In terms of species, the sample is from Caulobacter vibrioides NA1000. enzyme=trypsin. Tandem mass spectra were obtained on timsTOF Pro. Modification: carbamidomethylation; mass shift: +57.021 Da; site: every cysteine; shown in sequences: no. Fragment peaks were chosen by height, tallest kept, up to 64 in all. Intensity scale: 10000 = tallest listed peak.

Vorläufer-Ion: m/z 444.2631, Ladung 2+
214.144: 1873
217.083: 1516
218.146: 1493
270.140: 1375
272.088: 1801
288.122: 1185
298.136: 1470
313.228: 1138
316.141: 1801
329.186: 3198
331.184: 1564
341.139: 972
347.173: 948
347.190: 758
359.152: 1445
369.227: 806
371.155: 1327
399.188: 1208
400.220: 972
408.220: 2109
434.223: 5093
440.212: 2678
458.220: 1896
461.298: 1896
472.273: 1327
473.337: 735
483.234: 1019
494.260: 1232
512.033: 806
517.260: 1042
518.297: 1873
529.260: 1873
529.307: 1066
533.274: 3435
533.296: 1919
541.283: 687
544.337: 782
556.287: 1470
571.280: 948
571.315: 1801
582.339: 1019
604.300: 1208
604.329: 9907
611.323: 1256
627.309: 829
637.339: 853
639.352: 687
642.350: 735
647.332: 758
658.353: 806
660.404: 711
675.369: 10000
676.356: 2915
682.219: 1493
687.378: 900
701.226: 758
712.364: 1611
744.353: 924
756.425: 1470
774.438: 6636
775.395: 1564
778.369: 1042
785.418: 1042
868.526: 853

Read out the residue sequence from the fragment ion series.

Given a precursor m/z of 444.2631 and a charge of 2+, the neutral mass equals 886.512 Da.

We read the y series from the C-terminus, starting from water plus a proton (19.018):
y2 218.146: +199.128 = a mass that would fit A + K
y3 347.190: +129.044 = E
y4 434.223: +87.033 = S
y5 533.296: +99.073 = V
y6 604.329: +71.033 = A
y7 675.369: +71.040 = A
y8 774.438: +99.069 = V
Intact peptide (MH+) less the final y ion: 113.08 = L/I

Sequence with mass gaps: LVAAVSE[gap 199.128]. L = Leu or Ile.

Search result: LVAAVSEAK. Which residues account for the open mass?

The gap of 199.128 is AK, calculated 199.132.
Calculated mass 886.512 Da; observed 886.512 Da.

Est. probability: 99%
Labelled peaks: y2 218.146; y3-18 329.186; y3 347.190; y4 434.223; y5 533.296; y6 604.329; y7-17 658.353; y7 675.369; y8-18 756.425; y8 774.438